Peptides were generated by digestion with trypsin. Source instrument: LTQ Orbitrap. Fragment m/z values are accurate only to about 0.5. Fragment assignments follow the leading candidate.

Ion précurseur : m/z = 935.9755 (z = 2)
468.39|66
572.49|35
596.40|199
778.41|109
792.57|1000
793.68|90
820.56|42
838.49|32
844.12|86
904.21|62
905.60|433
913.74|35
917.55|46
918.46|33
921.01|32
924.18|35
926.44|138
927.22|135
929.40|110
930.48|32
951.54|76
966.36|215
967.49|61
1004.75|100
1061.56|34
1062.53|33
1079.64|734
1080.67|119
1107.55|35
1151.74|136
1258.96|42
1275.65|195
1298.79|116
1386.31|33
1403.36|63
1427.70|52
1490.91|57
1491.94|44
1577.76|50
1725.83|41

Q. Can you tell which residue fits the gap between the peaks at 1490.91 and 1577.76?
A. The gap comes to 86.85. The residue that fits is serine (S), residue mass 87.03.

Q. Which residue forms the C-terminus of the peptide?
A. Lysine, i.e. K.

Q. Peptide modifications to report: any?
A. Yes, modified as follows: oxidation on M7.

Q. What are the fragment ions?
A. 468.39 y4; 596.40 y6; 792.57 y8; 905.60 y9; 1004.75 y10; 1151.74 y11; 1298.79 y12; 1427.70 y13; 778.41 y14++; 844.12 y15++; 966.36 b8; 1079.64 b9; 1275.65 b11; 1490.91 b14; 1577.76 b15; 1061.56 b9-H2O; 793.68 y8 iso1; 967.49 b8 iso1; 1080.67 b9 iso1; 1491.94 b14 iso1

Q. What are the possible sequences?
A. LAMQEFM[Oxidation]VLPVGASSFK (high)

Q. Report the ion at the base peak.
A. The signal at m/z 792.57 corresponds to y8, namely the last 8 residues (PVGASSFK), charge 1+.